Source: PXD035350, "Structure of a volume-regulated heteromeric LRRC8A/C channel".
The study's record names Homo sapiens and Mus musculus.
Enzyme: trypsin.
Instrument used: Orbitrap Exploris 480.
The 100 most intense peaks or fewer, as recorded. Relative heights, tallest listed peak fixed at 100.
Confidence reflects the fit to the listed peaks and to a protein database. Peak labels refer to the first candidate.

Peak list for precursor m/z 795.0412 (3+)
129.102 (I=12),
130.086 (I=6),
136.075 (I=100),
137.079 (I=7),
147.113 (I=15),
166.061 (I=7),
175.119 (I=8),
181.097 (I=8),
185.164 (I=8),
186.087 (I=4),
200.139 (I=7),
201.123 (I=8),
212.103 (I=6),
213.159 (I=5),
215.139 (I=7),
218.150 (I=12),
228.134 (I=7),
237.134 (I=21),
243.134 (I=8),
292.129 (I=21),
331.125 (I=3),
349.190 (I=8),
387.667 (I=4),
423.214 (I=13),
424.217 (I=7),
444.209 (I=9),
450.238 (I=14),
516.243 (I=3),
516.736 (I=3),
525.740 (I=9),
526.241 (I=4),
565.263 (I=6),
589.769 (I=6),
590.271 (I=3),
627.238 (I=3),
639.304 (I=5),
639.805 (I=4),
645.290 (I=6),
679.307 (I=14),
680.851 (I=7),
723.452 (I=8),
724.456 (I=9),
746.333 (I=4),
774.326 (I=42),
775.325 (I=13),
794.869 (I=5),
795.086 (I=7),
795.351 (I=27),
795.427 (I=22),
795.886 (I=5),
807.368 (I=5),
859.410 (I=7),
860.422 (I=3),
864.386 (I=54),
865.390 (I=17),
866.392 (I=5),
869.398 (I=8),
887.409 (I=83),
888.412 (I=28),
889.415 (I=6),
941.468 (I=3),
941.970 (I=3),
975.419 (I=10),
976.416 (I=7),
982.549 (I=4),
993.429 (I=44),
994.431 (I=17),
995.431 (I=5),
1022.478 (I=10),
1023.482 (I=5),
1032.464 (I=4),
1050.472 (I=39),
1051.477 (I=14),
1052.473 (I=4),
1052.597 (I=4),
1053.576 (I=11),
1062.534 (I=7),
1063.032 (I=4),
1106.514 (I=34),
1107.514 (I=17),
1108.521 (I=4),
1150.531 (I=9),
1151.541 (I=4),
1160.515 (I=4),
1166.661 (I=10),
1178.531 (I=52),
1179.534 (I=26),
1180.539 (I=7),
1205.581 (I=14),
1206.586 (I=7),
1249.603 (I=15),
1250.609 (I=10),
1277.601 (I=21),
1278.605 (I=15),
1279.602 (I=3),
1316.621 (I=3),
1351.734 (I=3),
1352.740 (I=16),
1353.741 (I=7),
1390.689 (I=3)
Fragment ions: [(129.102, "y1-H2O"), (130.086, "y1-NH3"), (136.075, "immonium Y"), (137.079, "immonium Y isotope"), (147.113, "y1"), (185.164, "internal VI-CO"), (186.087, "internal GQ"), (200.139, "y2-H2O"), (201.123, "y2-NH3"), (213.159, "internal VI"), (215.139, "internal EL-CO"), (218.150, "y2"), (228.134, "internal QV"), (243.134, "internal EL"), (292.129, "internal YQ"), (331.125, "internal NDT"), (349.190, "y3"), (387.667, "b6^2+"), (444.209, "b7^2+"), (450.238, "y4"), (516.243, "b4"), (516.736, "b8-H2O^2+"), (525.740, "b8^2+"), (526.241, "b8^2+ isotope"), (565.263, "y5"), (589.769, "b9^2+"), (590.271, "b9^2+ isotope"), (639.304, "b10^2+"), (639.805, "b10^2+ isotope"), (645.290, "b5"), (679.307, "y6"), (746.333, "a6"), (774.326, "b6"), (775.325, "b6 isotope"), (807.368, "y7"), (859.410, "a7"), (864.386, "y8"), (865.390, "y8 isotope"), (866.392, "y8 2nd isotope"), (869.398, "b7-H2O"), (887.409, "b7"), (888.412, "b7 isotope"), (889.415, "b7 2nd isotope"), (975.419, "y9-H2O"), (976.416, "y9-H2O isotope"), (993.429, "y9"), (994.431, "y9 isotope"), (995.431, "y9 2nd isotope"), (1022.478, "a8"), (1023.482, "a8 isotope"), (1032.464, "b8-H2O"), (1050.472, "b8"), (1051.477, "b8 isotope"), (1052.473, "b8 2nd isotope"), (1106.514, "y10"), (1107.514, "y10 isotope"), (1108.521, "y10 2nd isotope"), (1150.531, "a9"), (1151.541, "a9 isotope"), (1160.515, "b9-H2O"), (1178.531, "b9"), (1179.534, "b9 isotope"), (1180.539, "b9 2nd isotope"), (1205.581, "y11"), (1206.586, "y11 isotope"), (1249.603, "a10"), (1250.609, "a10 isotope"), (1277.601, "b10"), (1278.605, "b10 isotope"), (1279.602, "b10 2nd isotope"), (1316.621, "y12-NH3"), (1390.689, "b11")]
Match: ERETEELYQVIEGQNDTMAK
Probability correct: 99%
Other contenders: none
Elemental formula: C99H159N27O39S
Theoretical neutral mass: 2382.1009 Da
Protein match: Myomegalin (PDE4DIP, Q5VU43)
Location: 294-313
Taxon: Homo sapiens
Neutral mass: 2382.102 Da